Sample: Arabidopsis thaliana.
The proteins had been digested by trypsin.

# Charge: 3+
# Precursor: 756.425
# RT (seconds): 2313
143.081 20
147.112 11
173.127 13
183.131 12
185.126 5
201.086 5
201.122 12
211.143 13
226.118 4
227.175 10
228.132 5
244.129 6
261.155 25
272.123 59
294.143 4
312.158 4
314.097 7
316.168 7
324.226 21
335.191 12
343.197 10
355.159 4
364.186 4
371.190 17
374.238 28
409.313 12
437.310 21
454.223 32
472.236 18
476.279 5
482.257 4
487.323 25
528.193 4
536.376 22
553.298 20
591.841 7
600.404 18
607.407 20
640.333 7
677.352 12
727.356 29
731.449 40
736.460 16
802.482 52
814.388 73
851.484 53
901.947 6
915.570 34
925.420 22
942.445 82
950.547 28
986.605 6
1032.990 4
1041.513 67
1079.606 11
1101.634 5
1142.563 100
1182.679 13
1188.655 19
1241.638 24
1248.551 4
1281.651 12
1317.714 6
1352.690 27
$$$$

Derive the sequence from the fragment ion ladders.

At charge 3+, a precursor m/z of 756.425 gives a neutral mass of 2266.253 Da.

The y ladder begins at 19.018 (water plus a proton) and is read from the C-terminus:
y1 147.112: +128.094 = K
y2 261.155: +114.043 = N
y3 374.238: +113.083 = L/I
y4 487.323: +113.085 = L/I
y5 600.404: +113.081 = L/I
y6 731.449: +131.045 = M
y7 802.482: +71.033 = A
y8 915.570: +113.088 = L/I
y9 986.605: +71.035 = A
y10 1101.634: +115.029 = D
y11 1188.655: +87.021 = S
y12 1317.714: +129.059 = E
Whole peptide (MH+) minus the last y ion: 949.55 = a stretch of undetermined residues

Starting from a proton (1.007), the b series reads from the N-terminus:
b2 211.143: +210.136 = a gap that may be L/I + P (this step gives no order)
b3 324.226: +113.083 = L/I
b4 437.310: +113.084 = L/I
b5 536.376: +99.066 = V
b6 607.407: +71.031 = A
b7 736.460: +129.053 = E
b8 851.484: +115.024 = D
b9 950.547: +99.063 = V
b10 1079.606: +129.059 = E
b12 1281.651: +202.045 = a gap that may be D + S (this step gives no order)
b13 1352.690: +71.039 = A

Reading, N- to C-terminus: {210.136}LLVAEDVESDALAMLLLNK (unresolved stretches are given as masses). Any L could be I.

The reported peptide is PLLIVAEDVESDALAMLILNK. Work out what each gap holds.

PL accounts for the 210.136 gap (calc. 210.137).
Total: 2266.249 Da calculated, 2266.253 Da from the precursor.

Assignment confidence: confident, 99%
Identified fragments: 147.112 y1, 185.126 int(AL), 201.086 int(AE), 211.143 b2, 227.175 int(LL), 228.132 int(LN), 244.129 y2-NH3, 261.155 y2, 316.168 int(LAM), 324.226 b3, 371.190 int(DALA), 374.238 y3, 409.313 a4, 437.310 b4, 487.323 y4, 536.376 b5, 600.404 y5, 607.407 b6, 731.449 y6, 736.460 b7, 802.482 y7, 851.484 b8, 915.570 y8, 950.547 b9, 986.605 y9, 1079.606 b10, 1101.634 y10, 1188.655 y11, 1281.651 b12, 1317.714 y12, 1352.690 b13